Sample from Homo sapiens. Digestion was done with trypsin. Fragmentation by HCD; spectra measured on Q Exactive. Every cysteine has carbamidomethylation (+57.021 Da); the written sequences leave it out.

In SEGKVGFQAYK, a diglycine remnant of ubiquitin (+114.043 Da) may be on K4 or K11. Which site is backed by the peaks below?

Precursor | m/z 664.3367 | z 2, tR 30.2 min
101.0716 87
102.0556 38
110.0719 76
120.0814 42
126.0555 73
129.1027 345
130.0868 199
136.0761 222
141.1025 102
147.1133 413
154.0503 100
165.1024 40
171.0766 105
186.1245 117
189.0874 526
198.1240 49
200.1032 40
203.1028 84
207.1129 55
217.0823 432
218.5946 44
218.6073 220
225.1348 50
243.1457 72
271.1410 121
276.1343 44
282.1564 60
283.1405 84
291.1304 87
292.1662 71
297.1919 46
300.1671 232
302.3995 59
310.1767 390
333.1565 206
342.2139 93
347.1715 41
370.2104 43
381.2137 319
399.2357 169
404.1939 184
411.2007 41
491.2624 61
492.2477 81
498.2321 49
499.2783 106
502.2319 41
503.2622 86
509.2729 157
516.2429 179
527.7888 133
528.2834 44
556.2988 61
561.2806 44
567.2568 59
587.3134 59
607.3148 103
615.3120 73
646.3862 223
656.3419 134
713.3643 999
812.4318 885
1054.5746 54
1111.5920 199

The peptide is SEGK[GG]VGFQAYK; the site is K4. When tested against y1 at 147.1133, y6 at 713.3643 and y7 at 812.4318, the placement at K4 holds and the placement at K11 does not.

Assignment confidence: secure
Labelled peaks:
mz,ion
713.36,y6
812.43,y7
189.09,a2
217.08,b2
147.11,y1
310.18,y2
129.10,y1-H2O
381.21,y3
300.17,int GK[GG]
136.08,immonium Y
333.16,int GFQ
130.09,y1-NH3
1111.59,y9
404.19,int GFQA
516.24,b4
399.24,int GK[GG]V
509.27,y4
656.34,y5
527.79,y8++
342.21,int K[GG]V
101.07,immonium Q
492.25,y4-NH3
615.31,b5
292.17,y2-H2O
491.26,y4-H2O
556.30,y9++
587.31,a5
1054.57,y8
498.23,b4-H2O
276.13,int FQ
120.08,immonium F
347.17,int FQA
200.10,int QA
102.06,immonium E